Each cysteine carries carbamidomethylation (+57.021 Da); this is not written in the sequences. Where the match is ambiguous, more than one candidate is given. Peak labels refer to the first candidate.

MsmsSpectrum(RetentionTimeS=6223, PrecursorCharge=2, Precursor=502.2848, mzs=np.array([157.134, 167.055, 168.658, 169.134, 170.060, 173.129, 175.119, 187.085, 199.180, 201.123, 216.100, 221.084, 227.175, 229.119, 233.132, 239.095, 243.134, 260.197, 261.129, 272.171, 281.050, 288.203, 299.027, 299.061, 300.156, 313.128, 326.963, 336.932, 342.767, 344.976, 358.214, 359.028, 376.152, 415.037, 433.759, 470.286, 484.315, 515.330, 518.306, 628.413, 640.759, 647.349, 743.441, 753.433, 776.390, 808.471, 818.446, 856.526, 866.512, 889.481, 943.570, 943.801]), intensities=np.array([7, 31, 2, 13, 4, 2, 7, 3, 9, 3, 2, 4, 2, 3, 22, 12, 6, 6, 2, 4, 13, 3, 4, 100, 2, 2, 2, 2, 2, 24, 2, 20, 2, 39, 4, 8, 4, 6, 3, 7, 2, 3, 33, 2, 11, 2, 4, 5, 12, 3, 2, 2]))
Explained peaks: {"y6": 743.441, "a2": 233.132, "prec-CH4SO 2+": 470.286, "y5": 628.413, "y1": 175.119, "y4": 515.330, "y7": 856.526, "y2": 288.203, "b2": 261.129, "b3": 376.152}
Sequence: M(ox)IDINLIR
Estimated confidence: 99%
Runners-up: none
Mods: oxidation on M1
Chemical formula: C43H78N12O13S
Mass error: +1.8 ppm
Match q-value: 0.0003
Taxon: Aquifex aeolicus
Order taken from the database: N5-L6
Further peaks fit a co-eluting peptide: LLEEFVPR, charge 2, m/z 501.78; its peaks: b2 227.175, y2 272.171, y4 518.306, y5 647.349, y6 776.390, y7 889.481

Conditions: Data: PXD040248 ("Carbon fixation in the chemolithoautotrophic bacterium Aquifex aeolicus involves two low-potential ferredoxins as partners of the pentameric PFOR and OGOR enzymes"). The sample was taken from Aquifex aeolicus. Recorded for this sample: strain: VF5; material: cells; medium: SME mineral medium with H2/CO2 and thiosulfate; time: late exponential phase; extract: soluble fraction. The sample was digested using trypsin. Peptides were fragmented with HCD and the spectra were recorded on Q Exactive.